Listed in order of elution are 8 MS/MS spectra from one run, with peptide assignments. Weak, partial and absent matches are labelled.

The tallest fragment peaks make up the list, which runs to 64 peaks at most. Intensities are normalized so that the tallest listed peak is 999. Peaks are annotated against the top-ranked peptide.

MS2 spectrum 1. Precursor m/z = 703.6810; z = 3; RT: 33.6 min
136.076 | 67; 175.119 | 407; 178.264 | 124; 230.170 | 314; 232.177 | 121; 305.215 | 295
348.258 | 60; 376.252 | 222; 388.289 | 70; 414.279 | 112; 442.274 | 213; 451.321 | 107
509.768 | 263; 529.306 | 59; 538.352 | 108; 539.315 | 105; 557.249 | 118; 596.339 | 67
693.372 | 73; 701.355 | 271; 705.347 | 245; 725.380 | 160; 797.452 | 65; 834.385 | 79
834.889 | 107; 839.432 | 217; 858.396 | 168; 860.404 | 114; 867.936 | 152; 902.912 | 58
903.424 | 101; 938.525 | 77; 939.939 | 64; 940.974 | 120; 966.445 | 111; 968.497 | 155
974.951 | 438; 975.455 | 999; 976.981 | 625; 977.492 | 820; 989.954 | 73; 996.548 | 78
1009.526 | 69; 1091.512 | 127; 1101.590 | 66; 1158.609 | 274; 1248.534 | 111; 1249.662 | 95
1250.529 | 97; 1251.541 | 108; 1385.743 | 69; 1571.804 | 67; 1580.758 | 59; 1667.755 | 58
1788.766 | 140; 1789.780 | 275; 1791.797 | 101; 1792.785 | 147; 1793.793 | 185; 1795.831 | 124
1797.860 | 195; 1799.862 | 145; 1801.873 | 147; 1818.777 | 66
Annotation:
| m/z | ion |
|---|---|
| 451.321 | y1 |
| 538.352 | y2 |
| 797.452 | y5 |
| 996.548 | y7 |
| 1667.755 | y14 |
| 834.385 | y14++ |
| 442.274 | b1 |
| 529.306 | b2 |
| 701.355 | b4 |
| 557.249 | b8++ |
| 414.279 | a1 |
| 305.215 | whole tag |
| 834.889 | y14++ 13C |
Best hit: (tmtpro)-HSGDFGADAQGAMSK(tmtpro) with a sodium ion in place of a proton (+21.982 Da) (unlocalised) (0.40) or something unlisted (0.60)
Neutral mass: 2108.021 Da

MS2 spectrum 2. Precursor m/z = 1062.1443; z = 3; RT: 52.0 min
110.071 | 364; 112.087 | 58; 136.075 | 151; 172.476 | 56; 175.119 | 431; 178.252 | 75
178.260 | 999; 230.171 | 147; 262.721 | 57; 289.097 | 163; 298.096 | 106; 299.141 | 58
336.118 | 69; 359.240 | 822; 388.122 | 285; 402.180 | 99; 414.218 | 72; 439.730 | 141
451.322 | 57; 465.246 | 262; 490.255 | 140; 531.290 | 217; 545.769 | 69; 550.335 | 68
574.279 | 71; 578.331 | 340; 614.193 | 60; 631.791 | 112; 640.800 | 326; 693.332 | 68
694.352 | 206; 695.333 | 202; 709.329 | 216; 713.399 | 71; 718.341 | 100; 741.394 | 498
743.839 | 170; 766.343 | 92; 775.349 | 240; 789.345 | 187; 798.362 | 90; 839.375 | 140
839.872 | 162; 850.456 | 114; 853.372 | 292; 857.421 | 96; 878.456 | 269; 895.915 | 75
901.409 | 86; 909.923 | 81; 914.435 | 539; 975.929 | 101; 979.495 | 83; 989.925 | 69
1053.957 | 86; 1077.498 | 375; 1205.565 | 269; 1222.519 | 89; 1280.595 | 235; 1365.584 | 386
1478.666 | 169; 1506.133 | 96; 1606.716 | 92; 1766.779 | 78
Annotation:
| m/z | ion |
|---|---|
| 175.119 | y1 |
| 359.240 | y3 |
| 531.290 | y5 |
| 694.352 | y6 |
| 857.421 | y7 |
| 914.435 | y8 |
| 1077.498 | y9 |
| 1205.565 | y10 |
| 1365.584 | y11 |
| 1478.666 | y12 |
| 1606.716 | y13 |
| 1766.779 | y14 |
| 465.246 | b1 |
| 578.331 | b2 |
| 741.394 | b3 |
| 878.456 | b4 |
| 439.730 | b4++ |
| 979.495 | b5 |
| 490.255 | b5++ |
| 1280.595 | b8 |
| 640.800 | b8++ |
| 709.329 | b9++ |
| 789.345 | b10++ |
| 853.372 | b11++ |
| 909.923 | b12++ |
| 989.925 | b13++ |
| 1053.957 | b14++ |
| 545.769 | b6-H2O++ |
| 574.279 | b7-H2O++ |
| 631.791 | b8-H2O++ |
| 901.409 | b12-NH3++ |
| 550.335 | a2 |
| 713.399 | a3 |
| 850.456 | a4 |
| 289.097 | int(C(cam)Q) |
| 298.096 | int(HC(cam)) |
| 336.118 | int(YGD) |
| 402.180 | int(YHT) |
| 110.071 | imm H |
| 112.087 | imm R-NH3 |
| 136.075 | imm Y |
Best hit: (tmtpro)-C(cam)LYHTEGDHC(cam)QLC(cam)QYGYYGDALR at M+1 (0.99)
Molecular formula: C131[13C]7H200N36[15N]2O43S3
Monoisotopic mass: 3182.3969 Da
Neutral mass: 3183.411 Da (M+1 peak)
Order not shown by the fragments: E6-D8, G19-D20, A21-L22

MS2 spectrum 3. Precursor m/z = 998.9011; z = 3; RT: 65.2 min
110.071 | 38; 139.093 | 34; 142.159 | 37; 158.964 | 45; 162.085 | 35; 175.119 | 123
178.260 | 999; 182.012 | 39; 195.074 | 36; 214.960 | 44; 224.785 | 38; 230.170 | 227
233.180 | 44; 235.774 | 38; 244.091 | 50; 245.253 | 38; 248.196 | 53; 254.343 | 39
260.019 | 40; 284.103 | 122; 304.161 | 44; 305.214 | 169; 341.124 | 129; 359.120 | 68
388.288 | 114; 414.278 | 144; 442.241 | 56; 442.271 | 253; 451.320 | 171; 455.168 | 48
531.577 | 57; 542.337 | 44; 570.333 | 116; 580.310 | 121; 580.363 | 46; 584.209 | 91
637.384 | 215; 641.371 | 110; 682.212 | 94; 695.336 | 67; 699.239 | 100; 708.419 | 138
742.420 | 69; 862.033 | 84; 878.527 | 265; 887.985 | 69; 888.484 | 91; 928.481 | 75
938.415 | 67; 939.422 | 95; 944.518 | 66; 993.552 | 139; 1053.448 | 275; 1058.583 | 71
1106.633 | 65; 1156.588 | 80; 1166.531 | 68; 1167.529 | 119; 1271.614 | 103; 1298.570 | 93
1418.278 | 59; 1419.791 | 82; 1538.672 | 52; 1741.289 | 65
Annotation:
| m/z | ion |
|---|---|
| 451.320 | y1 |
| 580.363 | y2 |
| 637.384 | y3 |
| 708.419 | y4 |
| 878.527 | y6 |
| 993.552 | y7 |
| 1106.633 | y8 |
| 862.033 | y11++ |
| 442.271 | b1 |
| 570.333 | b2 |
| 641.371 | b3 |
| 742.420 | b4 |
| 928.481 | b6 |
| 1156.588 | b8 |
| 1271.614 | b9 |
| 887.985 | b11++ |
| 944.518 | b12++ |
| 1058.583 | b14++ |
| 414.278 | a1 |
| 542.337 | a2 |
| 110.071 | imm H |
| 305.214 | whole tag |
| 888.484 | b11++ 13C |
Best hit: (tmtpro)-HQATGELDDAK(tmtpro)IIDGLAGEK(tmtpro) at M+1 (0.99)
Molecular formula: C112[13C]21H220N28[15N]6O42
Monoisotopic mass: 2992.6651 Da
Neutral mass: 2993.681 Da (M+1 peak)
Order not shown by the fragments: G5-E6, L7-D8, A10-K11, G15-L16

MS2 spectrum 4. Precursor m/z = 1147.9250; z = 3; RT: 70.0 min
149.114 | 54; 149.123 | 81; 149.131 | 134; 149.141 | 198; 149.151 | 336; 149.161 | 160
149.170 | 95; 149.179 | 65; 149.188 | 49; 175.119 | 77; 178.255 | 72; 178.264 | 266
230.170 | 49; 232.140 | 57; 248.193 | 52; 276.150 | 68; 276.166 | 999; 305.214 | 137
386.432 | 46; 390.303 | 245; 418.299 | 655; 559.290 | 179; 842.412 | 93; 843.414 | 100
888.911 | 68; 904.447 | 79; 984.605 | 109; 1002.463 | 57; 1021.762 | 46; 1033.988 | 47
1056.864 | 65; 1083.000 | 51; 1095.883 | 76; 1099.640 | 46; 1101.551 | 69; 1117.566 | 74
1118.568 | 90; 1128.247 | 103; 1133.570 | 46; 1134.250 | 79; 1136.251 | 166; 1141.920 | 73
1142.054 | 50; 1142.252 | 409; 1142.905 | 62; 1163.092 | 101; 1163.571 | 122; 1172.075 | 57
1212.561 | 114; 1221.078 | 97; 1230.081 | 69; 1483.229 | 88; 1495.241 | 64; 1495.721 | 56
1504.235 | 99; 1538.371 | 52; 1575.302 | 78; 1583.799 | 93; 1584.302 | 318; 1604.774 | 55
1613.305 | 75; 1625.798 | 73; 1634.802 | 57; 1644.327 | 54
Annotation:
| m/z | ion |
|---|---|
| 175.119 | y1 |
| 276.166 | y2 |
| 904.447 | y8 |
| 1117.566 | y10 |
| 559.290 | y10++ |
| 418.299 | b1 |
| 984.605 | b6 |
| 1099.640 | b7 |
| 390.303 | a1 |
| 1141.920 | precursor-NH3+++ |
| 305.214 | whole tag |
| 1118.568 | y10 13C |
| 1142.252 | precursor-NH3+++ 13C |
Best hit: (tmtpro)-LPLQLDDAIRPEVEGEEDGRATVNQDTR at M+1 (0.90)
Molecular formula: C138[13C]7H239N41[15N]2O53
Monoisotopic mass: 3439.7504 Da
Neutral mass: 3440.753 Da (M+1 peak)
Order not shown by the fragments: P2-D6, A8-D18, G19-R20, A21-D26

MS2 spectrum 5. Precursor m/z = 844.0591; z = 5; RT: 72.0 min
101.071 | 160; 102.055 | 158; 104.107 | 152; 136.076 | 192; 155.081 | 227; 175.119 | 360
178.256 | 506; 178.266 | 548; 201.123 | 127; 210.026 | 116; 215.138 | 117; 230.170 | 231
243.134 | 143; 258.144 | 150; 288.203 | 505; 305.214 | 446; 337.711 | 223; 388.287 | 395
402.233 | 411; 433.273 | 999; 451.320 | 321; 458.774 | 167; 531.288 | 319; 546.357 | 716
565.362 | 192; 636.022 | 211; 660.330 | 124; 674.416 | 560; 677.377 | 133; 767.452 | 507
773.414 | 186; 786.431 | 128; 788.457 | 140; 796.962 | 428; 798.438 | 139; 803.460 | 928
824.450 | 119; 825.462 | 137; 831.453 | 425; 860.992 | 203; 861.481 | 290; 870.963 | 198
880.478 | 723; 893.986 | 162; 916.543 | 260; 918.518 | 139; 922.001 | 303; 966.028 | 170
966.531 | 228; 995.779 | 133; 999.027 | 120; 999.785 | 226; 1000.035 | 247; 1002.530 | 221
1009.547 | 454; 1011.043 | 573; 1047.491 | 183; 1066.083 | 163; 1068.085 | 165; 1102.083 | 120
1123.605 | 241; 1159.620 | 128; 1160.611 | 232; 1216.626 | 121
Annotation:
| m/z | ion |
|---|---|
| 175.119 | y1 |
| 288.203 | y2 |
| 531.288 | y4 |
| 660.330 | y5 |
| 773.414 | y6 |
| 767.452 | y10++ |
| 433.273 | b1 |
| 546.357 | b2 |
| 674.416 | b3 |
| 803.460 | b4 |
| 916.543 | b5 |
| 1160.611 | b7 |
| 796.962 | b8++ |
| 860.992 | b9++ |
| 1011.043 | b12++ |
| 880.478 | y12-NH3++ |
| 786.431 | b4-NH3 |
| 1002.530 | b12-NH3++ |
| 201.123 | int(IS) |
| 215.138 | int(TI) |
| 243.134 | int(EL) |
| 677.377 | int(EDK(tmtpro)) |
| 101.071 | imm Q |
| 102.055 | imm E |
| 305.214 | whole tag |
Best hit: (tmtpro)-QLQELEDK(tmtpro)QNADISAM(ox)QDTINK(tmtpro)LENELR at M+1 (0.95)
Molecular formula: C160[13C]21H303N43[15N]6O62S
Monoisotopic mass: 4214.2311 Da
Neutral mass: 4215.259 Da (M+1 peak)
Order not shown by the fragments: E6-D7, N10-D12, I13-D18, T19-K22, N25-E26

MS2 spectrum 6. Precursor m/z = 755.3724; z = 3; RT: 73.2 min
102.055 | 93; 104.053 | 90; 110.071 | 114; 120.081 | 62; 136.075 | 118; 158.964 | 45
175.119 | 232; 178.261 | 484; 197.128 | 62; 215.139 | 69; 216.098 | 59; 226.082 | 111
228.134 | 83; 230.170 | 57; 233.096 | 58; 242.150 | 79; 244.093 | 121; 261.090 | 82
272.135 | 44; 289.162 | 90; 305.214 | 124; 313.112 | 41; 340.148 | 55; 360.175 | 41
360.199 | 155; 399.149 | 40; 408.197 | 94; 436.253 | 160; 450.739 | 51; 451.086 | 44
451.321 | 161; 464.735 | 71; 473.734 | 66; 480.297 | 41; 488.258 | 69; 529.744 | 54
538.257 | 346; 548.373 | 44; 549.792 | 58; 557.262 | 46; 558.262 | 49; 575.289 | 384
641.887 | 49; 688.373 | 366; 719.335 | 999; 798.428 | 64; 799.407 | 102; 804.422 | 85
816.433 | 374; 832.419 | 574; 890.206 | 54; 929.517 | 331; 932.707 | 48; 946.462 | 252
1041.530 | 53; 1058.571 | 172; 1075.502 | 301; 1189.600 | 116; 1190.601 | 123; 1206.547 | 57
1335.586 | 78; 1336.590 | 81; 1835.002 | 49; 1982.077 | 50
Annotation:
| m/z | ion |
|---|---|
| 175.119 | y1 |
| 289.162 | y2 |
| 360.199 | y3 |
| 488.258 | y4 |
| 575.289 | y5 |
| 688.373 | y6 |
| 816.433 | y7 |
| 929.517 | y8 |
| 1189.600 | y10 |
| 436.253 | b1 |
| 719.335 | b4 |
| 832.419 | b5 |
| 946.462 | b6 |
| 1075.502 | b7 |
| 1206.547 | b8 |
| 1335.586 | b9 |
| 272.135 | y2-NH3 |
| 558.262 | y5-NH3 |
| 798.428 | y7-H2O |
| 799.407 | y7-NH3 |
| 1041.530 | y9-NH3 |
| 804.422 | a5 |
| 216.098 | int(SQ) |
| 226.082 | int(NE-H2O) |
| 228.134 | int(LN) |
| 233.096 | int(EM-CO) |
| 242.150 | int(IQ) |
| 244.093 | int(NE) |
| 261.090 | int(EM) |
| 102.055 | imm E |
| 104.053 | imm M |
| 305.214 | whole tag |
| 1190.601 | y10 13C |
| 1336.590 | b9 13C |
Best hit: (tmtpro)-MEGD(-h2o)LNEMEIQLSQANR (0.60) or (tmtpro)-ME(-h2o)GDLNEMEIQLSQANR (0.30)
Neutral mass: 2263.095 Da

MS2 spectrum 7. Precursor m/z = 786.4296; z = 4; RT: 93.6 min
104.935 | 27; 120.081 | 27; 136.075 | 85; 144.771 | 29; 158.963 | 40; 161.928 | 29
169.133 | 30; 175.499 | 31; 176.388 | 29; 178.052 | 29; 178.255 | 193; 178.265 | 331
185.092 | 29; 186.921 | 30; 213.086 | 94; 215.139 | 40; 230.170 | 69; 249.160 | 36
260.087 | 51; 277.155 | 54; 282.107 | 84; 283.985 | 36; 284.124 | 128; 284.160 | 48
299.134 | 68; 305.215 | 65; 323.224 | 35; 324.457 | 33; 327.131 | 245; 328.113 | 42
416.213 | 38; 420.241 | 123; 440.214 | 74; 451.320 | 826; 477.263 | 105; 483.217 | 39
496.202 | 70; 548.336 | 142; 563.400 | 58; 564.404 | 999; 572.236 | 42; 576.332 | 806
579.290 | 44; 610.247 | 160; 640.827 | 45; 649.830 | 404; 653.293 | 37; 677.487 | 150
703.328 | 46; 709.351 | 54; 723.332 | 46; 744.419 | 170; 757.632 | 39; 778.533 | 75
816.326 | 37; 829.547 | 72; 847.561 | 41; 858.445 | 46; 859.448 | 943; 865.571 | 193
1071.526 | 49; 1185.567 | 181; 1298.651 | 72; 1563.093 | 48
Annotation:
| m/z | ion |
|---|---|
| 451.320 | y1 |
| 564.404 | y2 |
| 677.487 | y3 |
| 778.533 | y4 |
| 865.571 | y5 |
| 420.241 | b1 |
| 477.263 | b2 |
| 576.332 | b3 |
| 744.419 | b5 |
| 859.448 | b6 |
| 1071.526 | b8 |
| 1185.567 | b9 |
| 1298.651 | b10 |
| 847.561 | y5-H2O |
| 548.336 | a3 |
| 185.092 | int(DP-CO) |
| 213.086 | int(DP) |
| 215.139 | int(LT) |
| 249.160 | int(IY-CO) |
| 260.087 | int(SDG) |
| 277.155 | int(IY) |
| 284.124 | int(PAD) |
| 327.131 | int(PDN) |
| 328.113 | int(DPD) |
| 440.214 | int(PDNI) |
| 496.202 | int(PADPD) |
| 610.247 | int(PADPDN) |
| 136.075 | imm Y |
| 305.215 | whole tag |
Best hit: (tmtpro)-DGVPADPDNIYLTTGASDGISTILK(tmtpro) at M+1 (0.99)
Molecular formula: C126[13C]14H227N29[15N]4O47
Monoisotopic mass: 3140.6738 Da
Neutral mass: 3141.689 Da (M+1 peak)
Order not shown by the fragments: P4-A5, P7-D8, Y11-I20

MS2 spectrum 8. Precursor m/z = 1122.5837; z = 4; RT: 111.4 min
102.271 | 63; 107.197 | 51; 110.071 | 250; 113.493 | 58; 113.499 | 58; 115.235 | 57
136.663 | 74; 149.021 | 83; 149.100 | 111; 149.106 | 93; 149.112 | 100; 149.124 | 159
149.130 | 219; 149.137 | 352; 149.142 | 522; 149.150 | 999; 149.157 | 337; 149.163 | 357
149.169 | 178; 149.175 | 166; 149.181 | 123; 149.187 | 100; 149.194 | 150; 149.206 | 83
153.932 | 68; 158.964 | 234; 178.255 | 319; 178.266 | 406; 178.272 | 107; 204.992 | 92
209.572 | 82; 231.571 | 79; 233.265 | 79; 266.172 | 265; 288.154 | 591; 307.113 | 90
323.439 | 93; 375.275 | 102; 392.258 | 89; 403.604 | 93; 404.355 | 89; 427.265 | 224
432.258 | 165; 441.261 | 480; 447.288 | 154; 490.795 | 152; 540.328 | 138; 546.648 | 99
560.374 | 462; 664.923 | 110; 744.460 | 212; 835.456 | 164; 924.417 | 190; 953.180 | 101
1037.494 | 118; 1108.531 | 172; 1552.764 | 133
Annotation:
| m/z | ion |
|---|---|
| 924.417 | y8 |
| 1037.494 | y9 |
| 1108.531 | y10 |
| 447.288 | b2 |
| 560.374 | b3 |
| 744.460 | b5 |
| 441.261 | b6++ |
| 490.795 | b7++ |
| 540.328 | b8++ |
| 835.456 | b13++ |
| 432.258 | b6-H2O++ |
| 110.071 | imm H |
Best hit: (tmtpro)-AALPSHVVTM(ox)LDNFPTNLHPMSQLSAAITALNSESNFAR at M+1 (0.65) or (tmtpro)-AALPSHVVTMLDNFPTNLHPM(ox)SQLSAAITALNSESNFAR at M+1 (0.10) or something unlisted (0.25)
Neutral mass: 4486.306 Da (M+1 peak)

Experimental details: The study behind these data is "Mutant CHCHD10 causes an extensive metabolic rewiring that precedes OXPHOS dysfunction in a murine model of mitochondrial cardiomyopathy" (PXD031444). The analysed material came from Mus musculus. The sample: material: heart. Protein cleavage by trypsin. Precursors were fragmented using HCD; instrument: Orbitrap Fusion Lumos.